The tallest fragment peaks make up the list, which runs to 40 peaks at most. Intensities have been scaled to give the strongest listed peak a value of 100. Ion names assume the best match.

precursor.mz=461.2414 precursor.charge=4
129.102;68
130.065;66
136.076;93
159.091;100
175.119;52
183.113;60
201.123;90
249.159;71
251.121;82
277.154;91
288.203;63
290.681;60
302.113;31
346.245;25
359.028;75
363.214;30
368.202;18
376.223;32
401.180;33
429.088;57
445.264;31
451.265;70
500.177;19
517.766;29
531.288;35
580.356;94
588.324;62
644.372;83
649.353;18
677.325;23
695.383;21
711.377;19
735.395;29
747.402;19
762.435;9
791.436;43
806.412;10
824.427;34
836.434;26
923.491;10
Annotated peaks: y1-H2O 129.102; immonium Y 136.076; immonium W 159.091; y2-NH3 201.123; a2 249.159; b2 277.154; y5++ 290.681; int WD 302.113; y3 346.245; int PHK 363.214; b3 376.223; int VWD 401.180; y9-H2O++ 517.766; y5 580.356; b5 677.325; y6 695.383; y7-H2O 806.412; y7 824.427; y8 923.491
Proposed peptides:
- LYVWDLEVEDPHKAK (prob. 99%)
Modifications: none; Monoisotopic mass: 1840.9359 Da; Precursor error: +0.3 ppm; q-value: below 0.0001; Protein: Polycomb protein EED (Eed, Q921E6); Protein positions: 386-400; Organism: Mus musculus; Observed mass: 1840.936 Da; Residues the ladder does not order: L1-Y2, W4-D5, L6-E7, P11-H12, K13-K15

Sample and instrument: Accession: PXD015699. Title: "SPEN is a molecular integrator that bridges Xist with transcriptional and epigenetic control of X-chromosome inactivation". The sample was sourced from Mus musculus. Conditions of this sample: material: nuclear extract; extract: GFP-trap immunoprecipitate. Proteins were digested with trypsin. These are HCD spectra acquired on Q Exactive HF-X.